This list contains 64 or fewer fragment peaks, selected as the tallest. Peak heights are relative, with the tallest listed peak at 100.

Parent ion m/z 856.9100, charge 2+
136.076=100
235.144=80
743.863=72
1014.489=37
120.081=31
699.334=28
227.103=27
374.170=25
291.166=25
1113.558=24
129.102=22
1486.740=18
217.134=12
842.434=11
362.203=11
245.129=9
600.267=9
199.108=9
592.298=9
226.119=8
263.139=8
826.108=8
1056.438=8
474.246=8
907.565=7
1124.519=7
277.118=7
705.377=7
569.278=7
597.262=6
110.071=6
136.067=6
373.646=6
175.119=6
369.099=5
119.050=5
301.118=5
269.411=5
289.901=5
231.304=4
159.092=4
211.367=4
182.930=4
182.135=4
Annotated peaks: y3 = 291.166 | y4 = 362.203 | y6 = 592.298 | y7 = 705.377 | y8 = 842.434 | y10 = 1014.489 | y11 = 1113.558 | y14 = 1486.740 | y14(2+) = 743.863 | b2 = 227.103 | b5 = 600.267 | b6 = 699.334 | y1-H2O = 129.102 | a2 = 199.108 | internal PF-CO = 217.134 | internal PF = 245.129 | internal FE = 277.118 | internal EPF = 374.170 | Imm-H = 110.071 | Imm-F = 120.081
Rank 1: PEPFEVGDHLTEASGK (99%)
PTMs: none
Formula: C75H113N19O27
Precursor mass error: +0.1 ppm
From protein: Chromodomain-helicase-DNA-binding protein 1-like (CHD1L, Q86WJ1)
Location: 333-348
Taxon: Homo sapiens
Precursor neutral mass: 1711.805 Da
Residues the ladder does not order: P1-E2, P3-E5, G7-D8, T11-E12, S14-K16

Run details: Species: Homo sapiens. The fragmentation method was HCD.